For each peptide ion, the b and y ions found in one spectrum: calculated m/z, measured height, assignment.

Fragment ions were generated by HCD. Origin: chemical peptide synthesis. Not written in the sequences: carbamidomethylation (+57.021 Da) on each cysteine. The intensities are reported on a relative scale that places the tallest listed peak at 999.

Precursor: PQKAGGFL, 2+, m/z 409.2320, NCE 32
132.102 [999] [y1];
226.119 [539] [b2];
592.345 [410] [y6];
686.362 [390] [b7];
720.404 [280] [y7];
279.170 [260] [y2];
539.294 [240] [b6];
354.214 [150] [b3];
343.685 [60] [b7 2+];
464.250 [50] [y5]

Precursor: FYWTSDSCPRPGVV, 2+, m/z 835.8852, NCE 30
1174.552 [999] [y11];
1073.504 [879] [y10];
624.383 [609] [y6];
871.445 [470] [y8];
1360.631 [450] [y12];
311.139 [420] [b2];
986.472 [340] [y9];
784.413 [210] [y7];
497.218 [130] [b3];
371.229 [120] [y4];
680.819 [100] [y12 2+];
598.266 [80] [b4];
1300.542 [60] [b10];
527.330 [50] [y5];
762.351 [50] [y13 2+];
587.780 [20] [y11 2+]

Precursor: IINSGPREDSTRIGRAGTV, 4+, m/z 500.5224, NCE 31
591.638 [999] [y17 3+];
629.333 [210] [y18 3+];
553.624 [180] [y16 3+];
524.613 [110] [y15 3+];
227.175 [60] [b2];
505.606 [50] [y14 3+];
509.294 [10] [y10 2+]

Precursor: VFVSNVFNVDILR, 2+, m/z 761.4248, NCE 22
876.494 [999] [y7];
1176.637 [579] [y10];
247.144 [470] [b2];
1275.706 [290] [y11];
646.356 [280] [b6];
975.562 [230] [y8];
638.356 [220] [y11 2+];
1089.605 [200] [y9];
346.213 [180] [b3];
729.425 [180] [y6];
516.314 [160] [y4];
547.287 [120] [b5];
288.203 [80] [y2];
615.382 [80] [y5];
711.891 [80] [y12 2+];
433.245 [60] [b4];
1006.536 [60] [b9];
175.119 [50] [y1];
401.287 [40] [y3];
793.424 [40] [b7];
907.467 [40] [b8];
588.822 [20] [y10 2+];
1121.563 [10] [b10];
1234.647 [10] [b11]